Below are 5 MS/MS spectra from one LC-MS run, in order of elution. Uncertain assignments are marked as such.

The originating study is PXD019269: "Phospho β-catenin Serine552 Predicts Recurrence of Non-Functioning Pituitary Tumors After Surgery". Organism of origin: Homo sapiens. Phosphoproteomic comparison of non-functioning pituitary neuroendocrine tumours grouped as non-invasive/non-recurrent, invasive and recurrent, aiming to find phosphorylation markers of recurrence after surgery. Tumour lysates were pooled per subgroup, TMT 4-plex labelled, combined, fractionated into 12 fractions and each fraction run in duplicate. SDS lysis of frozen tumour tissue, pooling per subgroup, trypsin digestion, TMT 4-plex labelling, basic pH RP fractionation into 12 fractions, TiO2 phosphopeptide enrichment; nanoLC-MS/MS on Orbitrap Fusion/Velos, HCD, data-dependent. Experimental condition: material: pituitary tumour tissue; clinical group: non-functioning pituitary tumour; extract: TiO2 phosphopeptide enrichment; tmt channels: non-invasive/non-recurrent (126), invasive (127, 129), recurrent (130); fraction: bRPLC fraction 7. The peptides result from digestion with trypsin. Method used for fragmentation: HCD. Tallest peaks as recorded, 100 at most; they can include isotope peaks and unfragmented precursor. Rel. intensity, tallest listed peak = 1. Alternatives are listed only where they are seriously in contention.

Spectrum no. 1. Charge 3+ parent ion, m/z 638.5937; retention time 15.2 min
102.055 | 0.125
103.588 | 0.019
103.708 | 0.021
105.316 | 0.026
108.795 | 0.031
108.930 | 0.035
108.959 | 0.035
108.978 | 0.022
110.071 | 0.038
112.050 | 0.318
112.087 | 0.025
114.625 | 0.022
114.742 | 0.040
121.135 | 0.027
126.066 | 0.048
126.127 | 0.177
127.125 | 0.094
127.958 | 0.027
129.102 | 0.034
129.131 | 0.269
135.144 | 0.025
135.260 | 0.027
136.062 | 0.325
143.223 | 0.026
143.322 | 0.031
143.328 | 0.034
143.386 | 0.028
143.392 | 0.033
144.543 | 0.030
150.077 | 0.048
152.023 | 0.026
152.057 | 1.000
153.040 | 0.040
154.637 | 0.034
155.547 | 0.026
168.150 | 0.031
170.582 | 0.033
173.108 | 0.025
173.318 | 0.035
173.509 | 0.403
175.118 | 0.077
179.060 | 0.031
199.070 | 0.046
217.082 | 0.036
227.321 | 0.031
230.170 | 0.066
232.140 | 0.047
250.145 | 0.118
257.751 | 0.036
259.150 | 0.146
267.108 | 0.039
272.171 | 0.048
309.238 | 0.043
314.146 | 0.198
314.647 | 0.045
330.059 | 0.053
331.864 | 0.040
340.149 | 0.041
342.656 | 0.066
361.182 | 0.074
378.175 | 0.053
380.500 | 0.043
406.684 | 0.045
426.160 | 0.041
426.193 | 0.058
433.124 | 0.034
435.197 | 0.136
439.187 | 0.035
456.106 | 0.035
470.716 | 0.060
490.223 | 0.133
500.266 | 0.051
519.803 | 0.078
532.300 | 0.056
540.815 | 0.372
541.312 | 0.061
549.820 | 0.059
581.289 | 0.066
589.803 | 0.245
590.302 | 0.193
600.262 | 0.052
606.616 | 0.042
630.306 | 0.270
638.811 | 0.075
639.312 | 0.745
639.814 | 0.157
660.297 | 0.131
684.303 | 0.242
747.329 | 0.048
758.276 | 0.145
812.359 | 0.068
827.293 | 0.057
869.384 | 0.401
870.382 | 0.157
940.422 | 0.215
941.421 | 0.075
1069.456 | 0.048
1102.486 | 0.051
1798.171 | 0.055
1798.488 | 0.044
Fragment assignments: 175.118 y1+, 232.140 y2+, 361.182 y3+, 490.223 y4+, 314.146 y5++, 684.303 y6+, 342.656 y6++, 378.175 y7++, 812.359 y8+, 406.684 y8++, 869.384 y9+, 435.197 y9++, 940.422 y10+, 470.716 y10++, 1069.456 y11+, 758.276 b5+, 426.193 y9-H2O++, 500.266 b4-H3PO4+, 660.297 b5-H3PO4+, 747.329 b6-H3PO4+, 827.293 b6-H2O+, 102.055 immonium E, 110.071 immonium H, 112.087 immonium R-NH3, 230.170 tag ion, 126.127 reporter ion, 127.125 reporter ion, 129.131 reporter ion, 314.647 y5++ isotope, 870.382 y9+ isotope, 941.421 y10+ isotope
Top candidate: [+229.1629]-GSS[+79.9663]GC[+57.0215]SEAGGAGHEEGR - low, 50%; else [+229.1629]-GS[+79.9663]SGC[+57.0215]SEAGGAGHEEGR - low, 45%
Neutral mass: 1912.759 Da

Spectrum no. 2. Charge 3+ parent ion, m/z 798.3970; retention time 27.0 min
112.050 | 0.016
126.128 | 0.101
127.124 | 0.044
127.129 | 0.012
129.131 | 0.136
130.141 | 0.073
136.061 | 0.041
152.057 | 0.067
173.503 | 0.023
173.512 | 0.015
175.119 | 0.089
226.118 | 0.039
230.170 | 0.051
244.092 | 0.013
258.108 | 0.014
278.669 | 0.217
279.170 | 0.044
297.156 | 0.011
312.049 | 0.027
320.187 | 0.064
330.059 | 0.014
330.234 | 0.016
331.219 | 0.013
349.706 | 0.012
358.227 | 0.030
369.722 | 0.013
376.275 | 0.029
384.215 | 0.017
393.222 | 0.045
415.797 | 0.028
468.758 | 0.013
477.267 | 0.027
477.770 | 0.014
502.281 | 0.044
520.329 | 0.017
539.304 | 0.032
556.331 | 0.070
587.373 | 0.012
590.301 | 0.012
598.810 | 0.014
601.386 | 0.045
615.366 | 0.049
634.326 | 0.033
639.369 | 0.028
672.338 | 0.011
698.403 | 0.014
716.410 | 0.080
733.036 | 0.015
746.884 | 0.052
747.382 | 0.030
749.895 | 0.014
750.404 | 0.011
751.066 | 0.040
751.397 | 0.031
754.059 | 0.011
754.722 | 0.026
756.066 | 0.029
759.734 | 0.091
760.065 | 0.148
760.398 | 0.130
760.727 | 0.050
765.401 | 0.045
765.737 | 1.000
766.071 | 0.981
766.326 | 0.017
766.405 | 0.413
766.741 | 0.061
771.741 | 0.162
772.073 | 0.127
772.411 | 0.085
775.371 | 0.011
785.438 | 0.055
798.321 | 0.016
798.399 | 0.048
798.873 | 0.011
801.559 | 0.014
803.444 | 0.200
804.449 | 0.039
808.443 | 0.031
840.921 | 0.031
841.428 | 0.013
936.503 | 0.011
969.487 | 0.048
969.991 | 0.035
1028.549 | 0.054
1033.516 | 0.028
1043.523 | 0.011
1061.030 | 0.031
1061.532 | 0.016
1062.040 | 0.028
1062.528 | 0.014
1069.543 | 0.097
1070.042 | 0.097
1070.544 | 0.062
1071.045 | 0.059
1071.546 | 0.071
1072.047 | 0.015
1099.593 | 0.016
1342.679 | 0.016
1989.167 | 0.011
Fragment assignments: 175.119 y1+, 331.219 y2+, 556.331 y4+, 278.669 y4++, 358.227 b1+, 502.281 b3+, 615.366 b4+, 716.410 b5+, 803.444 b6+, 1028.549 b8+, 1099.593 b9+, 1342.679 b11+, 539.304 y4-NH3+, 639.369 y5-H3PO4+, 320.187 y5-H3PO4++, 369.722 y6-H3PO4++, 477.267 y8-H3PO4++, 598.810 y10-H3PO4++, 634.326 y11-H3PO4++, 746.884 y13-H3PO4++, 840.921 y15-H3PO4++, 969.487 y18-H3PO4++, 698.403 b5-H2O+, 785.438 b6-H2O+, 330.234 a1+, 587.373 a4+, 765.737 parent-H3PO4+++, 798.399 parent+++, 226.118 internal-PQ, 244.092 internal-NE, 258.108 internal-EQ, 297.156 internal-PQA, 230.170 tag ion, 126.128 reporter ion, 127.124 reporter ion, 127.129 reporter ion, 129.131 reporter ion, 130.141 reporter ion, 279.170 y4++ isotope, 477.770 y8-H3PO4++ isotope, 747.382 y13-H3PO4++ isotope, 766.071 parent-H3PO4+++ isotope, 766.405 parent-H3PO4+++ 2nd isotope, 766.741 parent-H3PO4+++ 3rd isotope, 804.449 b6+ isotope, 841.428 y15-H3PO4++ isotope, 969.991 y18-H3PO4++ isotope
Top candidate: [+229.1629]-QGSITSPQANEQSVT[+79.9663]PQRR - high, 99%
Precursor error: -0.3 ppm; Cleavages seen: 11 of 18; Neutral mass: 2392.169 Da; Order not shown by the fragments: G2-S3, P7-Q8, N10-E11, Q12-T15, P16-Q17

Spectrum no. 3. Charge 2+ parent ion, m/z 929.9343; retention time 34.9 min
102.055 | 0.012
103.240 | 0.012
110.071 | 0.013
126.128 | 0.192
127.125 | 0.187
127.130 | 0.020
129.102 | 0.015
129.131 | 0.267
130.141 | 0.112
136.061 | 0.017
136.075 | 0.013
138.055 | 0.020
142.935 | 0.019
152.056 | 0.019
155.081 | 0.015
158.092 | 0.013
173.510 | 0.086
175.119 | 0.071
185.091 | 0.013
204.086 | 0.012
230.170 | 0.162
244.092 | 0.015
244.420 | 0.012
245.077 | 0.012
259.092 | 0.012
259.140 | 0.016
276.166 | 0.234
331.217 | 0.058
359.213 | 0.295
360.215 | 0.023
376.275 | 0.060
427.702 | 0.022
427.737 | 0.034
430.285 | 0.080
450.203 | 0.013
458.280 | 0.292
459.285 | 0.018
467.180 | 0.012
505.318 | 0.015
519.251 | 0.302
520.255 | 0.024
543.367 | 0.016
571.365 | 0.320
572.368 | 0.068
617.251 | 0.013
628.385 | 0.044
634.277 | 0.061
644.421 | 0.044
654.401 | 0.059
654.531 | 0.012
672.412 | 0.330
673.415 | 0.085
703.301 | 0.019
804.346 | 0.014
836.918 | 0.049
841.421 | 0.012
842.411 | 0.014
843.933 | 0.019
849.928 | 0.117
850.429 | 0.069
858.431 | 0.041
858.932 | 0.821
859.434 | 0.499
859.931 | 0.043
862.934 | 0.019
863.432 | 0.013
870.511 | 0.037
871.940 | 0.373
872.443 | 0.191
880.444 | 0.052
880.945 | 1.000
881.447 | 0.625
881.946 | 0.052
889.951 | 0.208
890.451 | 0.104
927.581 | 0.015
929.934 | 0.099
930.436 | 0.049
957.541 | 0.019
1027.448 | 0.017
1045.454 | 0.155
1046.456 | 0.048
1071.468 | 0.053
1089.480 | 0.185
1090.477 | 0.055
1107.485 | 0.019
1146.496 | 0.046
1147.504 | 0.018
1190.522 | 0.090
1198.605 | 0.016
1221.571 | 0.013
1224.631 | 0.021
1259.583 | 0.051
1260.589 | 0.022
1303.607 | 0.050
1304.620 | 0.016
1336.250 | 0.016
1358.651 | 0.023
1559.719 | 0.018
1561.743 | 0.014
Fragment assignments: 175.119 y1+, 276.166 y2+, 519.251 y4+, 634.277 y5+, 359.213 b1+, 458.280 b2+, 571.365 b3+, 672.412 b4+, 870.511 b6+, 957.541 b7+, 158.092 y1-NH3+, 259.140 y2-NH3+, 617.251 y5-NH3+, 703.301 y6-H3PO4+, 804.346 y7-H3PO4+, 1089.480 y10-H3PO4+, 1190.522 y11-H3PO4+, 1303.607 y12-H3PO4+, 654.401 b4-H2O+, 331.217 a1+, 430.285 a2+, 543.367 a3+, 644.421 a4+, 880.945 parent-H3PO4++, 929.934 parent++, 244.092 internal-NE, 102.055 immonium E, 230.170 tag ion, 126.128 reporter ion, 127.125 reporter ion, 127.130 reporter ion, 129.131 reporter ion, 130.141 reporter ion, 360.215 b1+ isotope, 459.285 b2+ isotope, 520.255 y4+ isotope, 572.368 b3+ isotope, 673.415 b4+ isotope, 881.447 parent-H3PO4++ isotope, 881.946 parent-H3PO4++ 2nd isotope, 930.436 parent++ isotope, 1090.477 y10-H3PO4+ isotope, 1304.620 y12-H3PO4+ isotope
Top candidate: [+229.1629]-EVLTPTSTS[+79.9663]DNETR - fairly high, 90%; else [+229.1629]-EVLTPTST[+79.9663]SDNETR - very low, 10%
Precursor error: -1.1 ppm; Cleavages seen: 10 of 13; Neutral mass: 1857.854 Da; Order not shown by the fragments: P5-T6, T8-S9, N11-E12

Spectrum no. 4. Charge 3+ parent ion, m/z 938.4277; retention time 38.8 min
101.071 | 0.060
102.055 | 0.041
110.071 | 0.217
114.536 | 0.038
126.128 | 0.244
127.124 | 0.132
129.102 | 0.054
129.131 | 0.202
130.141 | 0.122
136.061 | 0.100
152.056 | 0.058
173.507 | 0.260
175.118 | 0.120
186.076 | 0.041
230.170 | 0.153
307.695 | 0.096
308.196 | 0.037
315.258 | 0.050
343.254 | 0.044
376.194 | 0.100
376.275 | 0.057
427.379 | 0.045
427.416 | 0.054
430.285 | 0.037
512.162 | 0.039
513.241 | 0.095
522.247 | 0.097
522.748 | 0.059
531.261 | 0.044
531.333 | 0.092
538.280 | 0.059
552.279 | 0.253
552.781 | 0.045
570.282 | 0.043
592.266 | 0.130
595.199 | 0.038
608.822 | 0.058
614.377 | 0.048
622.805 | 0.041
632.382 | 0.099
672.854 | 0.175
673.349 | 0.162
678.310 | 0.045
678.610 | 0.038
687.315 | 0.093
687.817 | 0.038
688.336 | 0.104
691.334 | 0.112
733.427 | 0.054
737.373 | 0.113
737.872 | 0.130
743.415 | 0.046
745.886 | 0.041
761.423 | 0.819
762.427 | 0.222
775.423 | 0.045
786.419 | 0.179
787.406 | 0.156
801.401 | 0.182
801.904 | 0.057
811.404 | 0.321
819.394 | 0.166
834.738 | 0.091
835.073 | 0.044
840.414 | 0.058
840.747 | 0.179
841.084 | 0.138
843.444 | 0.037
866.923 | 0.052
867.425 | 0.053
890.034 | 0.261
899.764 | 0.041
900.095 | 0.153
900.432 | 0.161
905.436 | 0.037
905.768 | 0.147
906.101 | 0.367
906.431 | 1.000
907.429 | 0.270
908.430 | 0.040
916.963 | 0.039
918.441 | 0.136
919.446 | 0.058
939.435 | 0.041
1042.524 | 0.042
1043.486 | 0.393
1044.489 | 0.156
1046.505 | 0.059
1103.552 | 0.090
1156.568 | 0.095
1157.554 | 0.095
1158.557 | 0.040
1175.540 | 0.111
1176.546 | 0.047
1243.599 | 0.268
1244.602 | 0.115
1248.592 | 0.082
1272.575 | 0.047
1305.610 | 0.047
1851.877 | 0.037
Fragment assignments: 175.118 y1+, 376.194 y3+, 592.266 y5+, 691.334 y6+, 819.394 y7+, 906.431 y8+, 1043.486 y9+, 522.247 y9++, 1156.568 y10+, 1243.599 y11+, 343.254 b1+, 430.285 b2+, 531.333 b3+, 632.382 b4+, 761.423 b5+, 513.241 y9-H2O++, 743.415 b5-H2O+, 1042.524 b8-H3PO4+, 1157.554 b9-H3PO4+, 1272.575 b10-H3PO4+, 905.436 b15-H3PO4++, 315.258 a1+, 733.427 a5+, 905.768 parent-H3PO4+++, 101.071 immonium Q, 102.055 immonium E, 110.071 immonium H, 230.170 tag ion, 126.128 reporter ion, 127.124 reporter ion, 129.131 reporter ion, 130.141 reporter ion, 522.748 y9++ isotope, 762.427 b5+ isotope, 906.101 parent-H3PO4+++ isotope, 907.429 y8+ isotope, 908.430 y8+ 2nd isotope, 1044.489 y9+ isotope, 1158.557 b9-H3PO4+ isotope, 1244.602 y11+ isotope
Top candidate: [+229.1629]-LSTTEPS[+79.9663]DDDTVSLHSQVSESNR - high, 99%
Precursor error: +0.3 ppm; Cleavages seen: 14 of 22; Neutral mass: 2812.261 Da; Order not shown by the fragments: P6-V12, S19-E20, S21-N22

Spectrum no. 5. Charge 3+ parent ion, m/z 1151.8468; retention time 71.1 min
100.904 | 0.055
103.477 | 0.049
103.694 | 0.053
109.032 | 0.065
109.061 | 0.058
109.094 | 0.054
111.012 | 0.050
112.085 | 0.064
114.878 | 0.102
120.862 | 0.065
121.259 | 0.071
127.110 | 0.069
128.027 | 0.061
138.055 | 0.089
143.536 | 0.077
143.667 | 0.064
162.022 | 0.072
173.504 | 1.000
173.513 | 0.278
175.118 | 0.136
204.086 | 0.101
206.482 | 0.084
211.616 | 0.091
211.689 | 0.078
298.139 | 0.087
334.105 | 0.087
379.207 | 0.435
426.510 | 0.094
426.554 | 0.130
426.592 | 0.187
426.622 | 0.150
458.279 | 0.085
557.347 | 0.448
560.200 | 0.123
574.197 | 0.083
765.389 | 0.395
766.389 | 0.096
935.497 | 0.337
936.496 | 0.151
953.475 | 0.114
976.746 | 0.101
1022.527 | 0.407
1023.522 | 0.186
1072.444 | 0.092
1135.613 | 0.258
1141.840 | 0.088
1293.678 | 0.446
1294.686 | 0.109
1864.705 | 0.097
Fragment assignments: 175.118 y1+, 379.207 y3+, 765.389 y7+, 935.497 y9+, 1022.527 y10+, 1135.613 y11+, 1293.678 y13+, 458.279 b2+, 557.347 b3+, 298.139 internal-PEA, 334.105 internal-AM[+15.9949]D, 560.200 internal-PEAM[+15.9949]D, 766.389 y7+ isotope, 936.496 y9+ isotope, 1294.686 y13+ isotope
Top candidate: [+229.1629]-EVVTS[+79.9663]EDGSDC[+57.0215]PEAM[+15.9949]DLGTLSGIGTLDGFR - low, 55%; else [+229.1629]-EVVT[+79.9663]SEDGSDC[+57.0215]PEAM[+15.9949]DLGTLSGIGTLDGFR - very low, 25%; else [+229.1629]-EVVTSEDGS[+79.9663]DC[+57.0215]PEAM[+15.9949]DLGTLSGIGTLDGFR - very low, 10%
Neutral mass: 3452.519 Da